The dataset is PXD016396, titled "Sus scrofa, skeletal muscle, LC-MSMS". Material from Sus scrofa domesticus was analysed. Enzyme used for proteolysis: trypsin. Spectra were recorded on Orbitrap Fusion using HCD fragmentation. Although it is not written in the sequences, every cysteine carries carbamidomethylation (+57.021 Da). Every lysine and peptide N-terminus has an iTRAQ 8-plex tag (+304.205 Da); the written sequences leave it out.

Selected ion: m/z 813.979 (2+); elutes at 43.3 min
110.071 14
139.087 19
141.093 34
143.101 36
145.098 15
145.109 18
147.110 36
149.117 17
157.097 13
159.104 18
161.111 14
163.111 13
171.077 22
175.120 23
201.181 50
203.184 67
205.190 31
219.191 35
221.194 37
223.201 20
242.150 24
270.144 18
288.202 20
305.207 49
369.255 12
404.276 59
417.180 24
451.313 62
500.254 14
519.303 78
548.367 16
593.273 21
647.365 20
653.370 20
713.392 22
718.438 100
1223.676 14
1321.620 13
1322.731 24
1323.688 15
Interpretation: VN(deam)QITLSDK (confidence 0.99)
Calculated monoisotopic mass: 1625.9450 Da | Intensity explained: 26% | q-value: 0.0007 | Neutral mass: 1625.943 Da | Stretches of unproven order: I4-L6, S7-D8
Fragment matches:
- b2, 519.303
- y1, 451.313
- b1, 404.276
- cleaved tag, 305.207
- b3, 647.365
- y3, 653.370
- y8, 1223.676